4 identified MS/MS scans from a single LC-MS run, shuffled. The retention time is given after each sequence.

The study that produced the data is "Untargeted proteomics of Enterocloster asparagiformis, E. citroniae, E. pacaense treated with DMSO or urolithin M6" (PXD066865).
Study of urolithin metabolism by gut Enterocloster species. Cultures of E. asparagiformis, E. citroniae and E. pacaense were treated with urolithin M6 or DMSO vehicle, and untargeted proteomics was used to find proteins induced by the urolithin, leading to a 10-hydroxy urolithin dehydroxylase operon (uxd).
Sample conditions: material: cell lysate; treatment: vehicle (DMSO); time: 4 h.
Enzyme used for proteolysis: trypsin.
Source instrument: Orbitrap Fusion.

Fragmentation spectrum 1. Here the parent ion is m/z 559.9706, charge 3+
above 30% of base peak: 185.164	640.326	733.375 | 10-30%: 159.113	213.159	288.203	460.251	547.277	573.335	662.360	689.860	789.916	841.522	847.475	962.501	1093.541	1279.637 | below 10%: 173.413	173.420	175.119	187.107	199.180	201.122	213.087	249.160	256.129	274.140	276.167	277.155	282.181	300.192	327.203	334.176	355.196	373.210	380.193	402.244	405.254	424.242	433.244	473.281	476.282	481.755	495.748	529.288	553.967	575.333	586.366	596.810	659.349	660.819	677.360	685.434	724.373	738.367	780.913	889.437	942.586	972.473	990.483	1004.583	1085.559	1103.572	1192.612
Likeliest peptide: VLSVSVMDGKWSITR (confidence 99%)
Peak annotations:
ion	m/z
y13++	733.375
a2+	185.164
y11++	640.326
y9+	1093.541
y8+	962.501
y5+	662.360
b2+	213.159
int. SV-CO	159.113
y7+	847.475
y14++	789.916
y12++	689.860
y9++	547.277
y11+	1279.637
y10++	596.810
int. SV	187.107
y4+	476.282
int. SVS	274.140
int. SVS-H2O	256.129
y13-H2O++	724.373
y7++	424.242
y1+	175.119
b3-H2O+	282.181
y14-H2O++	780.913
b3+	300.192
y10+	1192.612
y8++	481.755
int. LS	201.122
int. SVSV	373.210
y2+	276.167
p-H2O+++	553.967
Probably mixed in: LEHPISPDTLIGDLR/3 at m/z 559.30, with y2+ 288.203, b3+ 380.193, y4+ 460.251, y5+ 573.335, b6+ 677.360, b8+ 889.437, b9+ 990.483, b10+ 1103.572
Retention time: 106.6 min

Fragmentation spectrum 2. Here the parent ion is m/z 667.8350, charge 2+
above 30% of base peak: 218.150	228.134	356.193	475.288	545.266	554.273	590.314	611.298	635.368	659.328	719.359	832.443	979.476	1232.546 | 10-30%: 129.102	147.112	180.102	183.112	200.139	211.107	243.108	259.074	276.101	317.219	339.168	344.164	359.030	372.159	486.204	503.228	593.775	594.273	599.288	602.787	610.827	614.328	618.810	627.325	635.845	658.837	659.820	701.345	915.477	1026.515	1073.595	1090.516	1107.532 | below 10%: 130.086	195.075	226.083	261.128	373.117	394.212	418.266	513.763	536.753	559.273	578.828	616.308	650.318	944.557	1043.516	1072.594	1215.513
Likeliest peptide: LNQM(+15.99)IEDGTVAK (confidence 99%)
Peak annotations:
ion	m/z
y7+	719.359
y8+	832.443
y10-H2O++	545.266
y9+	979.476
y6+	590.314
b2+	228.134
y5+	475.288
y2+	218.150
y10++	554.273
p-NH3++	659.328
b3+	356.193
y11++	611.298
b4+	503.228
y9-CH4SO+	915.477
y10+	1107.532
y1+	147.112
y1-H2O+	129.102
b4-NH3+	486.204
y10-NH3+	1090.516
b3-NH3+	339.168
y3+	317.219
y7-H2O+	701.345
int. NQ	243.108
b2-NH3+	211.107
y11-NH3++	602.787
a2+	200.139
b5-NH3+	599.288
p-H2O++	658.837
int. QM(+15.99)	276.101
y1-NH3+	130.086
y4+	418.266
int. M(+15.99)I	261.128
b5+	616.308
Retention time: 52.1 min

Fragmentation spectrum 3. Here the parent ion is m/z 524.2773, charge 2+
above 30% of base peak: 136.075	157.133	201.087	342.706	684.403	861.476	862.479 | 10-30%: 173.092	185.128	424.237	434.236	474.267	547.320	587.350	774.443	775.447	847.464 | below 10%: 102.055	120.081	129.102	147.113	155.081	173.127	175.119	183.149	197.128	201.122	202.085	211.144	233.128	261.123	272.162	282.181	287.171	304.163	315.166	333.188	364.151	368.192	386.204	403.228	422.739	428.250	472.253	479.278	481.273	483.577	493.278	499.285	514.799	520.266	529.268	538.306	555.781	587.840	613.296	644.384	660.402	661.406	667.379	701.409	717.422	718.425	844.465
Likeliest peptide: AEYPIAVER (confidence 99%)
Peak annotations:
ion	m/z
y6+	684.403
imm. Y	136.075
y6++	342.706
b2+	201.087
y7+	847.464
y7++	424.237
y4+	474.267
a2+	173.092
y5+	587.350
y1+	175.119
int. PI-CO	183.149
y3+	403.228
int. YP-CO	233.128
b3+	364.151
int. PI	211.144
int. YP	261.123
imm. E	102.055
y3-NH3+	386.204
y2+	304.163
int. PIA	282.181
y6-NH3+	667.379
Probably mixed in: ALSGGLITSAR/2 at m/z 523.30, with b2+ 185.128, b3+ 272.162, y3+ 333.188, y4+ 434.236, b6+ 499.285, y5+ 547.320, y6+ 660.402, y7+ 717.422, y8+ 774.443, y9+ 861.476
Retention time: 69.4 min

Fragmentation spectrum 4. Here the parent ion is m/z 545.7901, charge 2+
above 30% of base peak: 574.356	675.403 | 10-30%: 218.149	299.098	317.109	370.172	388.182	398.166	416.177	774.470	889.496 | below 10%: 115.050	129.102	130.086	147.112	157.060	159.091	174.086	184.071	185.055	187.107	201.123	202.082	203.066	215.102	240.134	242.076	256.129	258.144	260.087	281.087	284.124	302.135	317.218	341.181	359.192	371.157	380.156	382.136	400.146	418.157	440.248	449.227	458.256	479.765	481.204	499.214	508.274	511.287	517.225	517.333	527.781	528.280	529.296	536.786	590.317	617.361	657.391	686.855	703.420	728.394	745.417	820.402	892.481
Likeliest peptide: GGSDVTGSIVAK (confidence 99%)
Peak annotations:
ion	m/z
y7+	675.403
y6+	574.356
y8+	774.470
b4+	317.109
b4-H2O+	299.098
a5+	388.182
b5+	416.177
y2+	218.149
b5-H2O+	398.166
y9+	889.496
y3+	317.218
y1-H2O+	129.102
b3+	202.082
p-H2O++	536.786
y1+	147.112
b2+	115.050
int. SD	203.066
y5+	517.333
b6-H2O+	499.214
int. DV-CO	187.107
y10-H2O++	479.765
b6+	517.225
b3-H2O+	184.071
y1-NH3+	130.086
int. GSD-H2O	242.076
int. SDV-H2O	284.124
int. VTG	258.144
int. VTG-H2O	240.134
int. DV	215.102
y2-NH3+	201.123
a3+	174.086
int. TGSI	359.192
y11-H2O++	508.274
y7-H2O+	657.391
int. SD-H2O	185.055
int. SDV	302.135
int. GSD	260.087
Retention time: 53.4 min